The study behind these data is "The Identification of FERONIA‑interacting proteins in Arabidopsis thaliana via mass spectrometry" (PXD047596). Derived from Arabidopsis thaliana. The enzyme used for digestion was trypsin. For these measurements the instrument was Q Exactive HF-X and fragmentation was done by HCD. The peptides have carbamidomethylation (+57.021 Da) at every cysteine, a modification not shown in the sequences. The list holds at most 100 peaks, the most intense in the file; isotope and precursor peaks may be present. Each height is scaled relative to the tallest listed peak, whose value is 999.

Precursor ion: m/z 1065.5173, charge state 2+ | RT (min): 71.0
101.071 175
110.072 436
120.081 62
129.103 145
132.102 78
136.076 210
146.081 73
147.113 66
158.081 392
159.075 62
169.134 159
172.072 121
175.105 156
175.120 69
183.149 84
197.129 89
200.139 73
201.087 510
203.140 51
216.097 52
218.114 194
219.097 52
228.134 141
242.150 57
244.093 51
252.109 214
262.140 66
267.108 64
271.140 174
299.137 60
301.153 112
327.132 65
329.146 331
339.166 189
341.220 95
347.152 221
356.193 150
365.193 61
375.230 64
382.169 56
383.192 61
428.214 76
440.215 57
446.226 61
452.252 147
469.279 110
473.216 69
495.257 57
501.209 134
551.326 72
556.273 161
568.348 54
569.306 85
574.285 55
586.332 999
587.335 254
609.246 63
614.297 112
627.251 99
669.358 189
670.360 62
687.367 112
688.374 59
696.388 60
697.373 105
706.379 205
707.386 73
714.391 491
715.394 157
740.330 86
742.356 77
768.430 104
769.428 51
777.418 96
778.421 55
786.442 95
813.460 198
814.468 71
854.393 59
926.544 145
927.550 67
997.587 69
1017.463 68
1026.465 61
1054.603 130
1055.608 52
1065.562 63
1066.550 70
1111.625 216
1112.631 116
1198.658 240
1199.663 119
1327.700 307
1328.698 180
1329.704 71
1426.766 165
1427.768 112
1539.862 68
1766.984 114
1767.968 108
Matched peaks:
y1+: 147.113
y2+: 262.140
y3+: 375.230
y6+: 706.379
y7+: 777.418
b4+: 501.209
b5+: 614.297
b6+: 742.356
y1-H2O+: 129.103
a4+: 473.216
Imm-Q: 101.071
Imm-H: 110.072
Imm-F: 120.081
Imm-Y: 136.076
y6+ M+1: 707.386
y7+ M+1: 778.421
Best candidate: SFEHLQGDYYIAPSFLDK, 90%
Modifications: none | Chemical formula: C100H140N22O30 | Bonds covered: 8 of 17 | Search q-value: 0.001